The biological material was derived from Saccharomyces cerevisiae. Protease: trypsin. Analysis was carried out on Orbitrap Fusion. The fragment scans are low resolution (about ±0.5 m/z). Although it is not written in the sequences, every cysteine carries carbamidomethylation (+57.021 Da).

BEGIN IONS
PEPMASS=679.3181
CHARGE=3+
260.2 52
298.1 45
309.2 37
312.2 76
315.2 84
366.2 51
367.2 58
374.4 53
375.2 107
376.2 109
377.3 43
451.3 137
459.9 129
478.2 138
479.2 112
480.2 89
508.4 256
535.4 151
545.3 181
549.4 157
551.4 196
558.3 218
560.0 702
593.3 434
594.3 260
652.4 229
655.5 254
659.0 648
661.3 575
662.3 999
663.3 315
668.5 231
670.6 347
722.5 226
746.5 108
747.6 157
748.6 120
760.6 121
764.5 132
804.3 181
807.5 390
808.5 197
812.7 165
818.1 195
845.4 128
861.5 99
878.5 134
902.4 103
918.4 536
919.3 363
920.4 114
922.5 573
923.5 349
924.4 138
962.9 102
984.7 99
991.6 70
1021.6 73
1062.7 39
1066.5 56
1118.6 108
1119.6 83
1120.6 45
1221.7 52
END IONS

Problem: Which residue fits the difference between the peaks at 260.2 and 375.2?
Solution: Between the peaks lies a gap of 115.0, matching aspartate (D), for which the residue mass is 115.0.

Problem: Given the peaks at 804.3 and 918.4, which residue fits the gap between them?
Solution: Observed difference: 114.1. Matching residue: asparagine (N). Residue mass: 114.0.

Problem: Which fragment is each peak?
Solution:
260.2  y2 +IK
375.2  y3 +D
545.3  y5 +GL
807.5  y7 +FD
922.5  y8 +D
1021.6  y9 +V
1118.6  y10 +P
560.0  y10 2+
722.5  y13 2+ +PNN
861.5  y15 2+ +YD
315.2  b2 +WQ
478.2  b3 +Y
593.3  b4 +D
804.3  b6 +PN
918.4  b7 +N
508.4  b8 2+ +P
746.5  b12 2+
298.1  b2-NH3
662.3  a5
808.5  y7 iso1
919.3  b7 iso1
923.5  y8 iso1
1119.6  y10 iso1

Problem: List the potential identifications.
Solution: WQYDPNNPVDFDGLDIK
Posterior probability: 0.99
Not ruled out: none close

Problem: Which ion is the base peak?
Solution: m/z: 662.3 | Ion: a5 | Description: the first 5 residues (WQYDP), charge 1+, minus CO